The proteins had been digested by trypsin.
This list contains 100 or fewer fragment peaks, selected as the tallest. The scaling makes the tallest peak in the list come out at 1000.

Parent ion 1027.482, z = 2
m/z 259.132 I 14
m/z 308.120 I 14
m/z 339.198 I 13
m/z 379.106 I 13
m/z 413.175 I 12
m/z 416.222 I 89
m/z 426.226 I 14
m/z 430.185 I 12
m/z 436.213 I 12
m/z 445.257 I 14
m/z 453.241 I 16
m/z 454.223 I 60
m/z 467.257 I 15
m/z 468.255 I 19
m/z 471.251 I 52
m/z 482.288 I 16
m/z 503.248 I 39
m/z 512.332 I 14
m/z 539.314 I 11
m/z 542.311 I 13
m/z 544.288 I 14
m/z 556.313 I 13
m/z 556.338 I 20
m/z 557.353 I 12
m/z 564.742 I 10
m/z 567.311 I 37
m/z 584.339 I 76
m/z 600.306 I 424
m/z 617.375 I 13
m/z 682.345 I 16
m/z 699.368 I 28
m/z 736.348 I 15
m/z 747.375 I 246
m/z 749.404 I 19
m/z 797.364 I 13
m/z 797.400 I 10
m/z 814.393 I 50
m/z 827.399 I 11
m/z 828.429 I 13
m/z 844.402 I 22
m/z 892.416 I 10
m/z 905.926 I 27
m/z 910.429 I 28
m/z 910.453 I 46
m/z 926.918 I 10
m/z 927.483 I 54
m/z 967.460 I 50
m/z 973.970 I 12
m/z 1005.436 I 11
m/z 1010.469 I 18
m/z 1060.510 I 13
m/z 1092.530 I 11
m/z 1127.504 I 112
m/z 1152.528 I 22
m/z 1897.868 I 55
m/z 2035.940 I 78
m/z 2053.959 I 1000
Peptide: GVSNLLDDIC[Carbamidomethyl]GYFPSPSGR
P(correct): 0.98
Modified residues: carbamidomethylation on C10 | Elemental formula: C89H136N24O30S | Calculated mass: 2052.9575 Da | Intensity explained: 81% | Precursor neutral mass: 2052.949 Da | Residues whose order the peaks leave open: G1-V2, N4-L5, P16-R19
What each peak is: 416.222 = y(4), 453.241 = b(5)-H2O, 454.223 = b(5)-NH3, 471.251 = b(5), 503.248 = y(5), 567.311 = b(6)-NH3, 584.339 = b(6), 600.306 = y(6), 682.345 = b(7)-NH3, 699.368 = b(7), 747.375 = y(7), 797.364 = b(8)-NH3, 814.393 = b(8), 892.416 = y(8)-H2O, 905.926 = y(16)++, 910.453 = y(8), 927.483 = b(9), 967.460 = y(9), 1127.504 = y(10), 1897.868 = y(17), 2053.959 = prec